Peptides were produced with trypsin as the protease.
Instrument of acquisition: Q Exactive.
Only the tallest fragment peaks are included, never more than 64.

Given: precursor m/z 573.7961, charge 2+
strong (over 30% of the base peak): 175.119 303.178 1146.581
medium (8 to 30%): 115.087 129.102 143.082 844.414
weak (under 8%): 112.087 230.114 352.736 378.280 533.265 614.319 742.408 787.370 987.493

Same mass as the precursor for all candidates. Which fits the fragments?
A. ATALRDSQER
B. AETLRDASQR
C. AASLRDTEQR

AASLRDTEQR, option C.

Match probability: 99%
Labelled peaks: imm(R-NH3) = 112.087 | a2 = 115.087 | b2 = 143.082 | y1 = 175.119 | b3 = 230.114 | y2 = 303.178 | y4 = 533.265 | b6 = 614.319 | y6-NH3 = 787.370 | b8 = 844.414 | y8-NH3 = 987.493 | prec = 1146.581